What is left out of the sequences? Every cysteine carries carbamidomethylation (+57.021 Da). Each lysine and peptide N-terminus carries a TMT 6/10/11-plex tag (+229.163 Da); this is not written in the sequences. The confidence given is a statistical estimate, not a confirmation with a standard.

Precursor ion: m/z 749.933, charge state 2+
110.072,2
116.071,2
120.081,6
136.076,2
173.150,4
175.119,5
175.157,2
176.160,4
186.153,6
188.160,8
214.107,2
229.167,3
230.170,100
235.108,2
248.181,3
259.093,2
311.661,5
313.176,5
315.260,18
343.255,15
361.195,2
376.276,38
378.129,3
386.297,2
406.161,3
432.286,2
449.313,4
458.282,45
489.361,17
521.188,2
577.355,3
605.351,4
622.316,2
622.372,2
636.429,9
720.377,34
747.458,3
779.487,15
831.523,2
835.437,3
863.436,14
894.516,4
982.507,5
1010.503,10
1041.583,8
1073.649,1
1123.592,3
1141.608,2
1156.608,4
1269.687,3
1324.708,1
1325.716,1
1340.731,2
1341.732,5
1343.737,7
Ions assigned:
| m/z | ion |
|---|---|
| 376.28 | y1 +K |
| 489.36 | y2 +L |
| 636.43 | y3 +F |
| 779.49 | y4 +E(me) |
| 894.52 | y5 +D |
| 1041.58 | y6 +F |
| 1156.61 | y7 +D |
| 343.26 | b1 +I |
| 458.28 | b2 +D |
| 605.35 | b3 +F |
| 720.38 | b4 +D |
| 863.44 | b5 +E(me) |
| 1010.50 | b6 +F |
| 1123.59 | b7 +L |
| 315.26 | a1 |
| 577.36 | a3 |
| 835.44 | a5 |
| 982.51 | a6 |
| 259.09 | DE(me) internal |
| 378.13 | DFD internal |
| 406.16 | FDE(me) internal |
| 521.19 | DFDE(me) internal |
| 120.08 | imm(F) |
| 230.17 | cleaved tag |
Possible sequences:
1) IDFDE(me)FLK (good, 90%)
Modified residues: methylation on E5
Elemental formula: C66[13C]8H113N11[15N]2O19
Intensity explained: 79%
Backbone bonds with an ion: 7 of 7
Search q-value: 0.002
Protein: Troponin C, skeletal muscle (Tnnc2, P20801)
Residues whose order the peaks leave open: none

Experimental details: The sample was obtained from Mus musculus. Recorded for this sample: strain: C57BL/6 background; material: tibialis anterior muscle; health: mixed: healthy and Duchenne muscular dystrophy models; time: 80 weeks of age; multiplexed genotypes: wild type, mdx, mdx52 (3 mice each); fraction: IEF fraction 33. Digestion: trypsin. MS/MS on Q Exactive, fragmentation by HCD.